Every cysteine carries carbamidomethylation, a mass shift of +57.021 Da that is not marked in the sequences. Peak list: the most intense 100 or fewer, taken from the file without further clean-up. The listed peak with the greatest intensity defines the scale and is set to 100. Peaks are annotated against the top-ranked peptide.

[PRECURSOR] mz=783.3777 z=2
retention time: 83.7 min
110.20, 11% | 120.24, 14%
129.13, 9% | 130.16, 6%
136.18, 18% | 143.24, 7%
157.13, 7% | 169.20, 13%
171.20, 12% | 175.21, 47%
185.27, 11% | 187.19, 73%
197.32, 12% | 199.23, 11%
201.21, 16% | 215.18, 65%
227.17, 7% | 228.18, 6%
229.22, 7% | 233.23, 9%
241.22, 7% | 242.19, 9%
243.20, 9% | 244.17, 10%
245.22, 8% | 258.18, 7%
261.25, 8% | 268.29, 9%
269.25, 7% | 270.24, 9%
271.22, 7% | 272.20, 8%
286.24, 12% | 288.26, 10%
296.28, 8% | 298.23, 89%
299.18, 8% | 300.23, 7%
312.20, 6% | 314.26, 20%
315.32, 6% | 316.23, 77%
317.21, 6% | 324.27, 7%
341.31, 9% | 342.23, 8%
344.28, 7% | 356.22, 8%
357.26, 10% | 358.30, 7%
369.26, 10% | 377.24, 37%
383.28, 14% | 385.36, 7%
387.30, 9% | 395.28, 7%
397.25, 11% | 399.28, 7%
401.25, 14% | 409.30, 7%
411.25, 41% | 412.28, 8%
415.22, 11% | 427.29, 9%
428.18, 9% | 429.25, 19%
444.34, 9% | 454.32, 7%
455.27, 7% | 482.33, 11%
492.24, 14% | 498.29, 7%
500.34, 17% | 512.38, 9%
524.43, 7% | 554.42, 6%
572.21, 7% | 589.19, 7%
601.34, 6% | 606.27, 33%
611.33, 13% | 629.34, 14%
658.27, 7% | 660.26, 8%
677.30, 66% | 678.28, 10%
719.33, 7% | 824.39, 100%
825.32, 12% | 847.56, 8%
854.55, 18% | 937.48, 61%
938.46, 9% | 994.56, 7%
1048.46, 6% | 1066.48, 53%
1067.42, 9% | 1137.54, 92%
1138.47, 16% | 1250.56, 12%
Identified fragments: 175.21 (y(1) +R), 377.24 (y(3) +SD), 492.24 (y(4) +D), 606.27 (y(5) +N), 677.30 (y(6) +A), 824.39 (y(7) +F), 937.48 (y(8) +L), 1066.48 (y(9) +E), 1137.54 (y(10) +A), 1250.56 (y(11) +I), 215.18 (b(2) +DV), 316.23 (b(3) +T), 429.25 (b(4) +I), 500.34 (b(5) +A), 629.34 (b(6) +E), 157.13 (y(1)-H2O), 272.20 (y(2)-H2O), 589.19 (y(5)-NH3), 660.26 (y(6)-NH3), 1048.46 (y(9)-H2O), 298.23 (b(3)-H2O), 411.25 (b(4)-H2O), 482.33 (b(5)-H2O), 611.33 (b(6)-H2O), 187.19 (a(2)), 288.26 (a(3)), 401.25 (a(4)), 601.34 (a(6)), 120.24 (imm. F), 678.28 (y(6) iso1), 825.32 (y(7) iso1), 938.46 (y(8) iso1), 1067.42 (y(9) iso1), 1138.47 (y(10) iso1)
Proposed peptide: DVTIAELFANDSDR
P(correct): 99%
Next best: none in contention
Elemental formula: C66H104N18O26
Calculated monoisotopic mass: 1564.7369 Da
Neutral mass: 1564.741 Da

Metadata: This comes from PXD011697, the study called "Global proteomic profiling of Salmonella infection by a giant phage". Derived from Salmonella phage SPN3US. The sample: material: cells; medium: M9CA medium with glucose. Cleavage enzyme: trypsin. Recorded on Orbitrap Fusion Lumos. The fragment scans are low resolution (about ±0.5 m/z).